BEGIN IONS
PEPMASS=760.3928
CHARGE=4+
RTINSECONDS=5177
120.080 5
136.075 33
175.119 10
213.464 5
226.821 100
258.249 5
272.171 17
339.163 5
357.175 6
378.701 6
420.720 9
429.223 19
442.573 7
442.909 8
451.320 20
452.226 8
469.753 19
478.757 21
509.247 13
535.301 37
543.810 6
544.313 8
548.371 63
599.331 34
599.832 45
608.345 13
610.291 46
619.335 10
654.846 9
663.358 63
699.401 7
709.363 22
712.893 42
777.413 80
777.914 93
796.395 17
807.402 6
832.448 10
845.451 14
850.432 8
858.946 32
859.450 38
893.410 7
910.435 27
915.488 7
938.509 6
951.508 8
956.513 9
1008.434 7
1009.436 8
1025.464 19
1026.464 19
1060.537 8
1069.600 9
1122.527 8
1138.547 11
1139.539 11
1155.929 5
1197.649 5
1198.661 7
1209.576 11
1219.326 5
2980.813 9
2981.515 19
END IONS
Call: [TMTpro]-DAQHTVLQQVEYLALDNSVTGYNR (99%)
Modifications: a TMTpro tag on the N-terminus
Molecular formula: C126[13C]7H209N35[15N]2O44
Calculated mass: 3037.5430 Da
Intensity explained: 70%
Bonds covered: 20 of 23
Neutral mass: 3037.542 Da
Peak assignments:
777.91	b(11)²⁺+i
777.41	b(11)²⁺
663.36	b(9)²⁺
610.29	y(5)
599.83	b(8)²⁺+i
712.89	b(10)²⁺
859.45	b(12)²⁺+i
535.30	b(7)²⁺
599.33	b(8)²⁺
136.08	immonium Y
858.95	b(12)²⁺
910.44	y(8)
709.36	y(6)
478.76	b(6)²⁺
429.22	b(5)²⁺
1026.46	y(9)+i
1025.46	y(9)
469.75	b(6)-H2O²⁺
796.40	y(7)
509.25	y(4)
1209.58	y(11)
1138.55	y(10)
619.34	b(3)
175.12	y(1)
654.85	b(9)-NH3²⁺
1069.60	b(7)
956.51	b(6)
850.43	b(12)-NH3²⁺
1009.44	y(9)-NH3+i
452.23	y(3)
1008.43	y(9)-NH3
915.49	b(13)²⁺
1198.66	b(8)+i
893.41	y(8)-NH3
378.70	b(4)²⁺
938.51	b(6)-H2O
807.40	y(21)³⁺
357.18	int(QVE)
1197.65	b(8)
339.16	int(QVE-H2O)

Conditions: Cleavage enzyme: trypsin. Instrument: Orbitrap Fusion Lumos.